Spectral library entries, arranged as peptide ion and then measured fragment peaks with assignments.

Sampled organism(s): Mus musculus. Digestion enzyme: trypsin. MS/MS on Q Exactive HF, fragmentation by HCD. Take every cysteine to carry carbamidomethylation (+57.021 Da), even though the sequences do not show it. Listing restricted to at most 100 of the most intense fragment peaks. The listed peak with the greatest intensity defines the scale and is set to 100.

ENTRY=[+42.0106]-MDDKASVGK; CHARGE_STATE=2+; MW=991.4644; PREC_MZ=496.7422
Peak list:
110.072  16%
112.087  3%
114.055  5%
115.087  5%
116.071  3%
120.081  12%
126.055  6%
127.087  4%
129.066  5%
129.099  4%
129.103  100% "y(1)-H2O+"
130.050  5%
130.087  29% "y(1)-NH3+"
133.043  6%
136.076  31%
139.087  3%
141.102  7%
143.118  4%
146.064  12% "a(1)+"
147.113  28% "y(1)+"
153.066  5%
154.050  4%
155.082  5%
155.118  3%
158.093  7%
159.113  4%
169.097  7%
169.134  3%
171.077  5%
171.113  3%
173.129  3%
174.059  5% "b(1)+"
175.072  3%
175.119  30%
181.061  5%
183.113  17%
183.149  4%
184.072  4%
185.056  5%
185.092  4%
186.124  8% "y(2)-H2O+"
187.071  3%
187.108  3% "y(2)-NH3+"
189.087  5%
195.077  7%
195.113  3%
197.129  5%
199.072  8%
199.108  5%
200.140  5%
201.123  4%
203.066  3%
204.135  14% "y(2)+"
209.092  5%
210.350  4%
211.108  4%
212.103  4%
217.082  10%
223.108  4%
226.119  11%
227.103  16%
229.082  4%
231.098  3%
237.123  10%
238.119  3%
240.098  4%
240.135  9%
244.129  4%
245.077  6%
246.181  4%
247.108  6%
256.129  3%
258.145  9%
261.156  3%
276.156  5%
294.145  3%
295.104  3%
299.099  3%
303.203  3% "y(3)+"
303.307  5%
307.144  6%
315.166  3%
317.218  3%
323.135  4%
326.171  3%
390.235  5% "y(4)+"
405.198  4%
422.170  6%
461.271  8% "y(5)+"
565.296  4%
584.315  7%
589.367  4% "y(6)+"
632.307  6%
634.342  4%
635.347  7%
687.362  3% "y(7)-NH3+"
715.357  5%
729.330  4%
819.420  8% "y(8)+"
858.457  7%
END
Confidence: firm, 99%

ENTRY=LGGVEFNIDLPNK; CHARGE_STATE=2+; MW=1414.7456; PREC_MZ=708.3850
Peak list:
110.072  16%
120.081  51% "F immonium"
128.107  7%
129.103  98% "y(1)-H2O+"
130.087  20% "y(1)-NH3+"
136.076  7%
143.118  6% "a(2)+"
147.113  31% "y(1)+"
155.118  6%
157.098  9%
159.092  5%
166.086  8%
167.082  10%
169.134  10%
171.113  27% "b(2)+"
173.129  100%
175.119  14%
183.113  10%
183.150  13%
184.109  6%
185.092  10%
186.124  11%
187.144  10%
197.129  8%
199.108  11%
200.140  7% "a(3)+"
201.124  32%
209.093  6%
211.145  10%
212.103  23%
213.088  9%
214.119  8% "internal GGV"
215.139  10%
217.138  9%
219.113  8%
219.150  5%
225.099  15%
226.119  16%
227.103  10%
228.135  58% "b(3)+"
229.119  10%
230.114  6%
231.171  8%
233.165  8%
234.124  5%
240.135  7%
244.130  18% "y(2)-NH3+"
249.091  8%
259.075  6%
260.197  5%
261.156  20% "y(2)+"
262.119  15%
262.140  34%
277.086  12%
298.177  7%
299.208  25%
303.306  5%
318.182  14%
327.130  7%
340.199  10% "y(3)-H2O+"
341.147  8%
341.182  11% "y(3)-NH3+"
343.162  16% "internal NID"
348.159  6%
358.209  79% "y(3)+"
360.236  5%
361.209  18%
373.151  12% "internal EFN-H2O"
385.129  8%
391.130  10%
391.161  10% "internal EFN"
432.225  5%
471.293  25% "y(4)+"
490.230  9% "internal VEFN"
508.278  18%
538.198  6%
579.316  18%
586.321  10% "y(5)+"
654.300  5%
657.334  9%
678.384  10%
699.407  5% "y(6)+"
703.376  8%
800.408  7%
814.451  7%
825.453  5%
826.456  7%
890.447  6%
913.512  8%
939.495  6%
940.497  10%
960.517  7% "y(8)+"
961.522  9%
986.506  5%
1043.512  5%
1068.544  6%
1069.547  14%
1090.564  8%
1152.576  6%
1157.635  9%
END
Confidence: firm, 99%

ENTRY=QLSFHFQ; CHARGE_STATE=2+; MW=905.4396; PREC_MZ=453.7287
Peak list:
110.072  100% "H immonium"
116.326  3%
120.081  82% "F immonium"
129.066  14% "y(1)-H2O+"
129.102  32%
130.050  19% "y(1)-NH3+"
130.065  6%
130.087  9%
136.076  16%
141.066  8%
143.118  17%
147.077  21% "y(1)+"
147.113  9%
152.107  7%
154.098  11%
155.082  12%
158.093  7%
159.092  5%
166.062  4%
169.134  8%
171.113  10%
172.108  8%
175.119  35%
182.093  15%
183.076  4%
183.149  15%
185.129  4%
185.165  13%
187.144  4%
196.145  24%
197.129  49%
199.108  4%
199.181  34%
200.104  6%
201.124  13%
207.113  5%
209.093  4%
210.178  5%
211.144  5%
212.118  4%
214.156  16% "a(2)+"
223.155  5%
224.139  11% "b(2)-H2O+"
225.123  7% "b(2)-NH3+"
227.175  10%
229.119  4%
242.150  7% "b(2)+"
245.129  4%
246.156  11%
248.653  13%
251.151  15%
254.150  6%
257.140  14%
268.109  7%
277.118  6% "y(2)-NH3+"
281.161  7%
282.145  6%
285.135  36%
288.203  4%
293.160  5%
294.145  18% "y(2)+"
298.153  4% "b(5)-H2O++"
299.171  4%
303.307  9%
304.177  5%
311.171  9% "b(3)-H2O+"
313.186  4%
322.188  5%
344.173  4%
348.204  4%
354.156  22% "internal SFH-H2O"
359.240  21%
372.167  44% "internal SFH"
409.237  5%
410.204  5%
412.234  6%
417.068  4%
430.245  5%
431.205  15% "y(3)+"
431.242  4%
440.230  9%
450.283  6%
458.240  18% "b(4)-H2O+"
496.299  27%
519.236  10% "internal SFHF"
567.304  13%
568.284  4%
578.273  7% "y(4)+"
579.328  5%
595.298  9% "b(5)-H2O+"
596.283  3% "b(5)-NH3+"
609.384  9%
665.304  11% "y(5)+"
689.408  4%
694.352  9%
706.437  48%
807.434  5%
817.469  7%
835.479  15%
934.546  9%
END
Confidence: firm, 99%